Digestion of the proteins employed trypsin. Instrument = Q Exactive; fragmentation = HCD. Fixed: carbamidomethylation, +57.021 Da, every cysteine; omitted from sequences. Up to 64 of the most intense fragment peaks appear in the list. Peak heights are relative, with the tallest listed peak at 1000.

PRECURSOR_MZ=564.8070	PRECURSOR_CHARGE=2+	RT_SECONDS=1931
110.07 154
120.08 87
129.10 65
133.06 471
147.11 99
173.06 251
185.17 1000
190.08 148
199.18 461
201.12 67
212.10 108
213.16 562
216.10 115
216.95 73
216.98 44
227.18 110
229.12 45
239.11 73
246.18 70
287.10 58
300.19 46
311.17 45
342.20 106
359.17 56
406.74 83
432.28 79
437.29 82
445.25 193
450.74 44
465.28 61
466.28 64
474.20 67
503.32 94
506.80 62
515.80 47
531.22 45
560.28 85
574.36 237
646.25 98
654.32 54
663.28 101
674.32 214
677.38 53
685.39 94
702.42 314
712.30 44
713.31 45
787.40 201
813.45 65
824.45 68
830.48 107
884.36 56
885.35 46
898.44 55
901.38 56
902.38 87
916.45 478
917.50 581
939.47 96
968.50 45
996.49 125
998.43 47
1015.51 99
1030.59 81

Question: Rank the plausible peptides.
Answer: IVEINDGGVGR 99%

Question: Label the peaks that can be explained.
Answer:
m/z 445.25: y5
m/z 560.28: y6
m/z 674.32: y7
m/z 787.40: y8
m/z 916.45: y9
m/z 1015.51: y10
m/z 213.16: b2
m/z 342.20: b3
m/z 898.44: y9-H2O
m/z 185.17: a2
m/z 287.10: internal-NDG
Probable co-eluting peptide: VLSQQAASVVK, 2+, precursor 565.33. Ions: y1 147.11, y2 246.18, b3 300.19, y4 432.28, y5 503.32, y6 574.36, y7 702.42, y8 830.48, y9 917.50, y10 1030.59